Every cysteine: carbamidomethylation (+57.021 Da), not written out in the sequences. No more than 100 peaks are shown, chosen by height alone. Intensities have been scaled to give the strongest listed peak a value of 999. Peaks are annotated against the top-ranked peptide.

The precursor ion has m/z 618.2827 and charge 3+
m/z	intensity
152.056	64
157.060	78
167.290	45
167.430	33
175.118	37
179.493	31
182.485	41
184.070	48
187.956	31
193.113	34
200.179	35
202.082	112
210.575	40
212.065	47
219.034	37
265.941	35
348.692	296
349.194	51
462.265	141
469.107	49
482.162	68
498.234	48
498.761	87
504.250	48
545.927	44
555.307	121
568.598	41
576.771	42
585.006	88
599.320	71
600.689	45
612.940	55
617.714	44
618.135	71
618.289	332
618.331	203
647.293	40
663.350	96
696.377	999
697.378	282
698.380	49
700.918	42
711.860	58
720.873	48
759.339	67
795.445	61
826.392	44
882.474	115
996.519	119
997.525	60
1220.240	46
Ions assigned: y1 +R 175.12; y4 +SVT 462.27; y5 +H 599.32; y6 +P 696.38; y6 2+ 348.69; y7 +V 795.45; y8 +S 882.47; y9 +N 996.52; y9 2+ 498.76; y10 2+ +L 555.31; b2 +NS 202.08; y12-H3PO4 2+ 663.35; b2-H2O 184.07; b7-H3PO4 759.34; b12-H3PO4 2+ 647.29; precursor 3+ 618.29; y6 2+ isotope 349.19; y6 isotope 697.38; y6 2nd isotope 698.38; y9 isotope 997.53
Call: NSNNS(+79.97)FLNSVPHSVTR, 98%
Calculated mass: 1851.8265 Da; Precursor mass error: -0.1 ppm; Bonds covered: 9 of 15

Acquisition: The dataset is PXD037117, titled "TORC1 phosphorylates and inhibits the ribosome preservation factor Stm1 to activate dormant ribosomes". Species listed for the study: Saccharomyces cerevisiae and Homo sapiens. Source instrument: Orbitrap Fusion Lumos.